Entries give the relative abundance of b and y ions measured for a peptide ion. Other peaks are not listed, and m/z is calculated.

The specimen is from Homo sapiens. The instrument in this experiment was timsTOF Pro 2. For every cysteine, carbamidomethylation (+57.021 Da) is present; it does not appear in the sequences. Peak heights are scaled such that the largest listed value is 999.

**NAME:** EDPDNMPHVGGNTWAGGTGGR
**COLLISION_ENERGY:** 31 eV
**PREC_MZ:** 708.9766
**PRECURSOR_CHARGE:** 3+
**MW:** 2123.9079
MZ | int | label
---: | ---: | ---:
504.252 | 677 | y6
575.290 | 403 | y7
712.345 | 612 | y15++
761.369 | 398 | y8
862.417 | 64 | y9
892.400 | 779 | y18++
940.926 | 580 | y19++
998.440 | 999 | y20++
1090.502 | 349 | y12
1189.571 | 703 | y13

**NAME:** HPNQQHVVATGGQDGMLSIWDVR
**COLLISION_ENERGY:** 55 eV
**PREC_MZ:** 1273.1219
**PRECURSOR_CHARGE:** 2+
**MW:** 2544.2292
MZ | int | label
---: | ---: | ---:
274.187 | 999 | y2
349.162 | 821 | b3
688.378 | 212 | y5
742.338 | 897 | b6
841.406 | 671 | b7
1076.556 | 294 | y9

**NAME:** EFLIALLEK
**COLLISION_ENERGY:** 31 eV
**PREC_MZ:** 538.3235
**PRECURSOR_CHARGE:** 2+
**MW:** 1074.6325
MZ | int | label
---: | ---: | ---:
277.118 | 310 | b2
389.239 | 625 | y3
390.202 | 462 | b3
502.324 | 744 | y4
573.361 | 693 | y5
574.324 | 290 | b5
686.445 | 677 | y6
687.408 | 143 | b6
799.529 | 999 | y7
946.597 | 279 | y8

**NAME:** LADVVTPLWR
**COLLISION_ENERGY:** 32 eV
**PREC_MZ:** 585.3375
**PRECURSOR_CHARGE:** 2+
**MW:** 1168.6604
MZ | int | label
---: | ---: | ---:
300.155 | 548 | b3
399.224 | 781 | b4
474.282 | 421 | y3
571.335 | 902 | y4
672.383 | 542 | y5
771.451 | 999 | y6
870.520 | 380 | y7
985.547 | 451 | y8
1056.584 | 365 | y9

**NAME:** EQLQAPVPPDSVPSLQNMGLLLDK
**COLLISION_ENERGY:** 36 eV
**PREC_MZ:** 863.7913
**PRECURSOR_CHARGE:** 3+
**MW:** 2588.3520
MZ | int | label
---: | ---: | ---:
258.108 | 162 | b2
371.193 | 408 | b3
488.308 | 138 | y4
499.251 | 204 | b4
570.288 | 177 | b5
601.392 | 180 | y5
658.413 | 252 | y6
664.866 | 999 | y12++
667.341 | 321 | b6
766.409 | 717 | b7
789.454 | 534 | y7
863.462 | 162 | b8
903.497 | 231 | y8
912.482 | 591 | y17++
960.515 | 156 | b9
1010.543 | 177 | y19++
1031.555 | 258 | y9
1075.542 | 420 | b10
1144.639 | 144 | y10
1162.574 | 312 | b11
1231.672 | 96 | y11
1261.642 | 216 | b12
1328.724 | 201 | y12

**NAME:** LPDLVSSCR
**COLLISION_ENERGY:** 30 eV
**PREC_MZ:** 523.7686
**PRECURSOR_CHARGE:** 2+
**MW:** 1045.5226
MZ | int | label
---: | ---: | ---:
326.171 | 999 | b3
422.182 | 584 | y3
509.214 | 438 | y4
608.282 | 500 | y5
721.366 | 528 | y6
836.393 | 573 | y7
933.446 | 337 | y8

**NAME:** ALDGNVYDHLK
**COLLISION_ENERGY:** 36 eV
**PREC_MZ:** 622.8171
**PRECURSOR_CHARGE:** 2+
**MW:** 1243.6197
MZ | int | label
---: | ---: | ---:
397.256 | 747 | y3
675.346 | 366 | y5
774.414 | 455 | y6
888.457 | 999 | y7
945.479 | 845 | y8
1060.506 | 276 | y9

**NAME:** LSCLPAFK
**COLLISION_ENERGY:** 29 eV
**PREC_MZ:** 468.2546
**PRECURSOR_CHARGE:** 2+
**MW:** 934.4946
MZ | int | label
---: | ---: | ---:
294.181 | 421 | y2
361.154 | 257 | b3
365.218 | 575 | y3
462.271 | 999 | y4
474.238 | 366 | b4
575.355 | 366 | y5
642.328 | 329 | b6
735.386 | 325 | y6
822.418 | 688 | y7

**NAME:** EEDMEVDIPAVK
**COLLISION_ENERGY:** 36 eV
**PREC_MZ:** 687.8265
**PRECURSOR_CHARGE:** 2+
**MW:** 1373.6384
MZ | int | label
---: | ---: | ---:
374.119 | 666 | b3
414.271 | 999 | y4
505.160 | 531 | b4
527.355 | 183 | y5
642.382 | 473 | y6
733.271 | 574 | b6
741.451 | 666 | y7
848.298 | 400 | b7
870.493 | 565 | y8
1001.534 | 632 | y9
1116.561 | 265 | y10

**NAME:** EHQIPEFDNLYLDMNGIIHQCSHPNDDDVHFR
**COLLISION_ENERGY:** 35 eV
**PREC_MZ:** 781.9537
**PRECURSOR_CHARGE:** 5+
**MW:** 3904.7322
MZ | int | label
---: | ---: | ---:
267.109 | 714 | b2
395.167 | 671 | b3
508.251 | 870 | b4
555.746 | 999 | b9++
557.749 | 623 | y9++
558.315 | 473 | y4
605.304 | 440 | b5
612.288 | 854 | b10++
673.342 | 516 | y5
734.347 | 693 | b6
813.839 | 532 | y13++
881.415 | 569 | b7
882.369 | 408 | y14++
903.396 | 263 | y7
938.911 | 790 | y15++
996.442 | 134 | b8
1023.964 | 902 | y17++
1080.985 | 97 | y18++
1110.485 | 317 | b9
1114.491 | 344 | y9
1146.505 | 564 | y19++
1204.019 | 462 | y20++
1223.569 | 344 | b10
1251.550 | 370 | y10